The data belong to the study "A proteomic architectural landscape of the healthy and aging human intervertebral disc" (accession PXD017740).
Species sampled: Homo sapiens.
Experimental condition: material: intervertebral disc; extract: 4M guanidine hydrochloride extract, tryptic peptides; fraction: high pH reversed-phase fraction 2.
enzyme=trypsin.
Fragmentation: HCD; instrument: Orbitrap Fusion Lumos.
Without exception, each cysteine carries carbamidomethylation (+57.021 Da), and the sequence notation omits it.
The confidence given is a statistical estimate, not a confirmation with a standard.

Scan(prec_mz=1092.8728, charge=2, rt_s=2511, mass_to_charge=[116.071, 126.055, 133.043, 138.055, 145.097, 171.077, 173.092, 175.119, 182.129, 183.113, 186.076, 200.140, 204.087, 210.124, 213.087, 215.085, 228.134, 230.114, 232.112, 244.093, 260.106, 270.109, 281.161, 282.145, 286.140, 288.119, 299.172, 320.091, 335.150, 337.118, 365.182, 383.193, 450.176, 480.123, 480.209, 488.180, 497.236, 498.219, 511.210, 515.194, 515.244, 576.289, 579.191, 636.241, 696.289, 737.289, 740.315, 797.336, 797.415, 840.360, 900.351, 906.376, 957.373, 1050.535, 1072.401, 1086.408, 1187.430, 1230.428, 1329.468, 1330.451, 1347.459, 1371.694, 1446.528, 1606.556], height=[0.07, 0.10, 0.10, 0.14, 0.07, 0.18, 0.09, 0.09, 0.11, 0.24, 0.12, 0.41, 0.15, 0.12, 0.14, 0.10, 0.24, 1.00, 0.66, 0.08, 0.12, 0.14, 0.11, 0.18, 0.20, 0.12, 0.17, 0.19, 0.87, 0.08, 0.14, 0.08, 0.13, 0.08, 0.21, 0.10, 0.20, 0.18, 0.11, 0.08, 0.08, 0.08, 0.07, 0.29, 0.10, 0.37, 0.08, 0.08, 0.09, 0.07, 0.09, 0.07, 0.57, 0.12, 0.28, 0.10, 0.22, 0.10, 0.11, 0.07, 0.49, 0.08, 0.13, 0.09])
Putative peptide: CVN[Deamidated]GM[Oxidation]CVCDDGYTGEDCR
Reliability: confident, 98%
Modifications: deamidation on N3 and oxidation on M5
Molecular formula: C81H125N25O36S5
Calculated mass: 2183.7323 Da
Precursor mass error: -0.6 ppm
Intensity explained: 44%
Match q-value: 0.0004
From protein: Tenascin (TNC, P24821)
Species: Homo sapiens
Measured neutral mass: 2183.731 Da
Identified fragments:
335.150	y2
232.112	a2
957.373	y8
1347.459	y11
737.289	y6
636.241	y5
1072.401	y9
1187.430	y10
320.091	int. N[Deamidated]GM[Oxidation]
270.109	int. TGE-H2O
450.176	y3
1446.528	y12
260.106	b2
288.119	int. TGE
133.043	a1
175.119	y1
900.351	y7
515.194	b5-CH4SO
480.123	int. N[Deamidated]GM[Oxidation]C
579.191	b5